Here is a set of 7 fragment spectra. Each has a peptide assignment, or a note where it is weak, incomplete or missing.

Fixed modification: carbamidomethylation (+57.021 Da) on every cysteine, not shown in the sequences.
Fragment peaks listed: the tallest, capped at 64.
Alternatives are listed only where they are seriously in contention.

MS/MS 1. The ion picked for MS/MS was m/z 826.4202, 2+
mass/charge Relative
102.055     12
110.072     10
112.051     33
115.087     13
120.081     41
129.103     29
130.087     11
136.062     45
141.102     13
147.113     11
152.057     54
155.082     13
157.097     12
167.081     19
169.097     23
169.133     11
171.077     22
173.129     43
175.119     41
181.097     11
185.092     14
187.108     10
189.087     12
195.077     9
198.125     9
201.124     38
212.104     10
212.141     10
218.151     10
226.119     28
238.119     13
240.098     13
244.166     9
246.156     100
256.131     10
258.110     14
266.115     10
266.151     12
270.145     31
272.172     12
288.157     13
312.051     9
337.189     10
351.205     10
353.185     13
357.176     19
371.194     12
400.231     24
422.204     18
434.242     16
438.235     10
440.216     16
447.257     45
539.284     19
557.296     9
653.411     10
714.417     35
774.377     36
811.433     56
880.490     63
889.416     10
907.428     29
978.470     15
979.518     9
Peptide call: SLSTSVVPS[Phospho]PAVTQAK
How sure: fairly confident
Could also be: none
Monoisotopic mass: 1650.8230 Da; Error: +1.7 ppm; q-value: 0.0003; Protein: Bromo domain-containing protein (NCU02078, Q7SEY6); Order not fixed by the main ion series: S1-L2, T4-V7, P8-S9, P10-V12, T13-Q14
Marked peaks: 129.103 y1-H2O, 130.087 y1-NH3, 147.113 y1, 173.129 a2, 201.124 b2, 218.151 y2, 270.145 b3-H2O, 288.157 b3, 371.194 b4-H2O, 447.257 y4, 557.296 b6-H2O, 714.417 y7, 880.490 y9-H3PO4, 978.470 y9

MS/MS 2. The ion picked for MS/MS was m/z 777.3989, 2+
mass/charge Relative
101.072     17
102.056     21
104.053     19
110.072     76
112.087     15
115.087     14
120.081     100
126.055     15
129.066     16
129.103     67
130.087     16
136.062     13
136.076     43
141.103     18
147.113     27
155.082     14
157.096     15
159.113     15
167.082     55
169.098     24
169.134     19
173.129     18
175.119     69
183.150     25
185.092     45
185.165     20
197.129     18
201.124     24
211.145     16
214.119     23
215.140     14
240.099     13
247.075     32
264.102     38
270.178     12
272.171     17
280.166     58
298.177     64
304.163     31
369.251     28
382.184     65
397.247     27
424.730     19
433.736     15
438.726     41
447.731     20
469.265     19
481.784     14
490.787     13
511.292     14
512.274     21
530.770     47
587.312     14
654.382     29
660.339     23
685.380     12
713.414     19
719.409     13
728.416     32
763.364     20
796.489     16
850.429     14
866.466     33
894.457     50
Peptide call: RRS[Phospho]SITIPSLVNM
How sure: tentative
Could also be: RRSS[Phospho]ITIPSLVNM, tentative; RRSSIT[Phospho]IPSLVNM, doubtful
Protein: Trehalose phosphate synthase (NCU00793, Q7SFT8)
Marked peaks (top candidate): 104.053 imm M, 112.087 imm R-NH3, 247.075 y2-NH3, 264.102 y2, 280.166 internal-IPS-H2O, 298.177 internal-IPS, 382.184 b6-H2O++, 397.247 internal-PSLV, 438.726 b7-H2O++, 447.731 b7++, 469.265 b4-H3PO4, 490.787 b9-H3PO4++, 530.770 b9-H2O++, 587.312 b10-H2O++, 660.339 y6, 728.416 p-H3PO4++, 763.364 b6-H2O, 796.489 b7-H3PO4, 866.466 a7, 894.457 b7

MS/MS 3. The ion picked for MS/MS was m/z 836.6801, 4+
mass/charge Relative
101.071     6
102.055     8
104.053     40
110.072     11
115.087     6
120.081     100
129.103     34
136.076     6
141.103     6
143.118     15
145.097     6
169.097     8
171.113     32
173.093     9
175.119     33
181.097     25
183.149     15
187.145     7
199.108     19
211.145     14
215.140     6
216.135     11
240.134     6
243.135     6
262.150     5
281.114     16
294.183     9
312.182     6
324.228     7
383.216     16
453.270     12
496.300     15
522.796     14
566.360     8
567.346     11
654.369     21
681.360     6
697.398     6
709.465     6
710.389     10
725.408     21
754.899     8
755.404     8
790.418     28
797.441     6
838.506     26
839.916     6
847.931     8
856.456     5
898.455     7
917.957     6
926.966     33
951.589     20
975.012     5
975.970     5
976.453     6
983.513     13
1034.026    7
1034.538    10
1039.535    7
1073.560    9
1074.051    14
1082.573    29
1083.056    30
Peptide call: GLSKPLLELMPTLGTDAFTFS[Phospho]PIRESTVSR
How sure: leaning
Could also be: GLSKPLLELMPTLGTDAFT[Phospho]FSPIRESTVSR, doubtful
Protein: Thiamine thiazole synthase (NCU06110, Q1K6I4)
Marked peaks (top candidate): 102.055 imm E, 104.053 imm M, 120.081 imm F, 143.118 a2, 171.113 b2, 175.119 y1, 181.097 internal-PT-H2O, 183.149 internal-PL-CO, 187.145 internal-TL-CO, 199.108 internal-PT, 211.145 internal-PL, 215.140 internal-TL, 216.135 internal-SK, 240.134 b3-H2O, 243.135 internal-LE, 262.150 y2, 324.228 internal-PLL, 453.270 internal-PLLE, 522.796 y9++, 566.360 internal-PLLEL, 681.360 y12-H3PO4++, 697.398 b13++, 709.465 b7, 754.899 y13-H3PO4++, 755.404 y13-H3PO4++ 13C, 790.418 y14-H3PO4++, 838.506 b8, 847.931 y15-H3PO4++, 898.455 y16-H3PO4++, 926.966 y17-H3PO4++, 951.589 b9, 975.970 y17++, 983.513 y18-H3PO4++, 1034.026 y19-H3PO4++, 1082.573 y20-H3PO4++

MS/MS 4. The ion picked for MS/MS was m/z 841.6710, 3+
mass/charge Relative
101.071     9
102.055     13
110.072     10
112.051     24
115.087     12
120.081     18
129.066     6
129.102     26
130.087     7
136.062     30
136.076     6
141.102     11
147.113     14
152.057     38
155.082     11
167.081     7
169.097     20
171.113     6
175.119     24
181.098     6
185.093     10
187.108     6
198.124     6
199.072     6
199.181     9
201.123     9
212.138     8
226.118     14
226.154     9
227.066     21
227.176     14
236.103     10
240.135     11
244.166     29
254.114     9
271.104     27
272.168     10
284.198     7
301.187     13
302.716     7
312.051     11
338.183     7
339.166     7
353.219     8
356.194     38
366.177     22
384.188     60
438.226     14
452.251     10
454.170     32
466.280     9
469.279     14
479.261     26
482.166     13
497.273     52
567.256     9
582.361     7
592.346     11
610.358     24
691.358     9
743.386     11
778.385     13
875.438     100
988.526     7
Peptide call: S[Phospho]S[Phospho]SKEESENGDGPALPSSATWAR
How sure: doubtful
Could also be: S[Phospho]SS[Phospho]KEESENGDGPALPSSATWAR, doubtful; S[Phospho]SSKEES[Phospho]ENGDGPALPSSATWAR, doubtful; SS[Phospho]SKEES[Phospho]ENGDGPALPSSATWAR, doubtful
Marked peaks (top candidate): 102.055 imm E, 175.119 y1, 438.226 y8++, 691.358 y6, 778.385 y7, 875.438 y8, 988.526 y9

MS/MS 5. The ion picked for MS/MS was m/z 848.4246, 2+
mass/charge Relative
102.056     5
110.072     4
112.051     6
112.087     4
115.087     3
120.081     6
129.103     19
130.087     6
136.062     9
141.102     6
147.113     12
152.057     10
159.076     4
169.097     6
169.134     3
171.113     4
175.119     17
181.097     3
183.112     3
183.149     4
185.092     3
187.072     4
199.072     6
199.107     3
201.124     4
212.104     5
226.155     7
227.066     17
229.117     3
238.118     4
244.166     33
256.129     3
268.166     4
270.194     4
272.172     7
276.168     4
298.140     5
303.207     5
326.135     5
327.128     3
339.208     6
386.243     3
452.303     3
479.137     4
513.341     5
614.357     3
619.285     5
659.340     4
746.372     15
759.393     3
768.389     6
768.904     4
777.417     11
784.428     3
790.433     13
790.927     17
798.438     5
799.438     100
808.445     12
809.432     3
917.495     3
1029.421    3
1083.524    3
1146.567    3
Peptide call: RLS[Phospho]LASSTGPTPTTAR
How sure: leaning
Could also be: RLSLASSTGPT[Phospho]PTTAR, doubtful; RLSLASS[Phospho]TGPTPTTAR, doubtful
Marked peaks (top candidate): 112.087 imm R-NH3, 175.119 y1, 238.118 internal-TGP-H2O, 256.129 internal-TGP, 270.194 b2, 339.208 b3-H3PO4, 452.303 b4-H3PO4, 798.438 b8-H3PO4, 799.438 p-H3PO4++, 1146.567 y12

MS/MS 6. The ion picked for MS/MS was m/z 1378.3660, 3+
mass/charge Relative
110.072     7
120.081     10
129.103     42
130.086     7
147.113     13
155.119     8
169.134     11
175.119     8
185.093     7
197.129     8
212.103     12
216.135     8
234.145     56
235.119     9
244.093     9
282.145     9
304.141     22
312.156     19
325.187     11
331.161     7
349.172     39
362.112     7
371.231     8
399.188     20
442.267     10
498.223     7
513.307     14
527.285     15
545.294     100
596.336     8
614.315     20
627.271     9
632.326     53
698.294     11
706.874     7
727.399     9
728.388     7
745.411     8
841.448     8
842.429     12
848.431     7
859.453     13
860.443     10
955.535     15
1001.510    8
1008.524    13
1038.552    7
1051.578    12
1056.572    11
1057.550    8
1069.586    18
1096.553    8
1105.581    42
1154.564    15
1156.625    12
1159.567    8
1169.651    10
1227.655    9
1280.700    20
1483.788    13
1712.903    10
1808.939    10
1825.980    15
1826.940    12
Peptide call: KLEAATNNLTLNEAQTLPPS[Phospho]PHETGVVASPINISPVDSK
How sure: fairly confident
Could also be: KLEAATNNLTLNEAQTLPPSPHET[Phospho]GVVASPINISPVDSK, doubtful
Monoisotopic mass: 4132.0729 Da; Error: +0.8 ppm; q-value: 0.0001; Protein: PH domain-containing protein (NCU03886, Q7RZE1); Order not fixed by the main ion series: K1-E3, T6-N7, N12-E13, Q15-T16, P18-V27, P30-I31, P35-V36
Marked peaks (top candidate): 110.072 imm H, 129.103 y1-H2O, 130.086 y1-NH3, 147.113 y1, 169.134 internal-PV-CO, 185.093 internal-SP, 197.129 internal-PV, 216.135 y2-H2O, 234.145 y2, 235.119 internal-PH, 244.093 internal-NE, 312.156 internal-PVD, 325.187 internal-PIN, 331.161 y3-H2O, 349.172 y3, 362.112 internal-PPS[Phospho], 371.231 b3, 399.188 internal-SPVD, 442.267 b4, 513.307 b5, 527.285 y5-H2O, 545.294 y5, 596.336 b6-H2O, 614.315 y6-H2O, 632.326 y6, 706.874 b13++, 727.399 y7-H2O, 728.388 b7, 745.411 y7, 841.448 y8-H2O, 842.429 b8, 848.431 b16-NH3++, 859.453 y8, 955.535 b9, 1008.524 y20-H3PO4++, 1038.552 b10-H2O, 1051.578 y10-H2O, 1056.572 b10, 1069.586 y10, 1105.581 y22-H3PO4++, 1154.564 y22++, 1156.625 y11, 1169.651 b11, 1227.655 y12, 1483.788 b14, 1712.903 b16, 1808.939 b17-NH3, 1825.980 b17

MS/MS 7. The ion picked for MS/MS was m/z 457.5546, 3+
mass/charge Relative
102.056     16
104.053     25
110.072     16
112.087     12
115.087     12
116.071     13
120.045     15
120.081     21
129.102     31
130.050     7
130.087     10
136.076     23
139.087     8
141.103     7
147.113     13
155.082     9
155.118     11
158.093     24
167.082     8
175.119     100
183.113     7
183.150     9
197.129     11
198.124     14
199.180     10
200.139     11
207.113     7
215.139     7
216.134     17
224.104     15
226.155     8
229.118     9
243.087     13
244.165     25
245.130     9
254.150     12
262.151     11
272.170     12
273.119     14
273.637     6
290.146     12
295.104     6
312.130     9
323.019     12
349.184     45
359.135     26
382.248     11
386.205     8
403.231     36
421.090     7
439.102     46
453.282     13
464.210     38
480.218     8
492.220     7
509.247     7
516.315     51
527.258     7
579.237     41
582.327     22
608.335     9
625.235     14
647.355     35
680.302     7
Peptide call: KSS[Phospho]QNVMIIDR
How sure: leaning
Could also be: KS[Phospho]SQNVMIIDR, doubtful
Protein: Kinesin (NCU06832, V5IR03)
Marked peaks (top candidate): 104.053 imm M, 112.087 imm R-NH3, 158.093 y1-NH3, 175.119 y1, 198.124 b2-H2O, 207.113 b4-H3PO4++, 216.134 b2, 273.119 y2-NH3, 290.146 y2, 386.205 y3-NH3, 403.231 y3, 516.315 y4, 527.258 b5-H3PO4, 625.235 b5, 647.355 y5

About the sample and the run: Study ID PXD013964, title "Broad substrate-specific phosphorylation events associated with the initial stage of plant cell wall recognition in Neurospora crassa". The sample comes from Neurospora crassa. The digestion used trypsin. Spectrometer: Q Exactive.